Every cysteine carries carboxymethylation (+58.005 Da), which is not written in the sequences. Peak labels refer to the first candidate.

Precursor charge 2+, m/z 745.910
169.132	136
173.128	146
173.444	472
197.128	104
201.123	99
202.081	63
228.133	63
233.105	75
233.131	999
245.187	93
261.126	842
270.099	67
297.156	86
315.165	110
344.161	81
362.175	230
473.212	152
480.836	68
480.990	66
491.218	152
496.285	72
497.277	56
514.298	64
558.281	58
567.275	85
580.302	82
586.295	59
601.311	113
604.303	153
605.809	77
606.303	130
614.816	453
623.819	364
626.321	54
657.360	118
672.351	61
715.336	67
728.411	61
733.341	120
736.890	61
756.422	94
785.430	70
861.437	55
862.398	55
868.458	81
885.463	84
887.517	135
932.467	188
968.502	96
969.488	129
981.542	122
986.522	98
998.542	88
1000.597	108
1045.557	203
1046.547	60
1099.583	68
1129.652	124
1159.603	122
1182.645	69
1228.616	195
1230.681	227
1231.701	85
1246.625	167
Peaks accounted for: y2 at 245.187, y8 at 887.517, y9 at 1000.597, y10 at 1129.652, y11 at 1230.681, b2 at 261.126, b3 at 362.175, b4 at 491.218, b5 at 604.303, b6 at 733.341, b7 at 861.437, b8 at 932.467, b9 at 1045.557, b10 at 1159.603, b10++ at 580.302, b11 at 1246.625, b11++ at 623.819, b2-CH4SO at 197.128, b3-H2O at 344.161, b4-H2O at 473.212, b5-H2O at 586.295, b6-H2O at 715.336, b11-H2O at 1228.616, b11-H2O++ at 614.816, a2 at 233.131, internal SI-CO at 173.128, internal SI at 201.123, internal NS at 202.081, internal LN at 228.133, internal LNS-H2O at 297.156, internal LNS at 315.165
Candidate: M[+15.9949]LTELEKALNSII (confidence 99%)
Modified residues: oxidation on M1
Chemical formula: C65H115N15O22S
Calculated monoisotopic mass: 1489.8062 Da
Backbone bonds with an ion: 10 of 12
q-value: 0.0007
Precursor neutral mass: 1489.805 Da

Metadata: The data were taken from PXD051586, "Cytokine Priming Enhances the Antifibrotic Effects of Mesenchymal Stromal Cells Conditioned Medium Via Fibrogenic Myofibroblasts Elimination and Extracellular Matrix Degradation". Sample source (organism): Homo sapiens. Conditioned medium concentrated on 3 kDa filters, protein quantified by Bradford, trypsin digestion; label-free LC-MS/MS on Ultimate 3000 HPLC with Orbitrap Fusion; Mascot search against human SwissProt. The sample: strain: adipose-derived mesenchymal stromal cells; material: conditioned medium; treatment: none (resting); extract: proteins retained on 3 kDa filter. Digestion: trypsin. Source instrument: Orbitrap Fusion.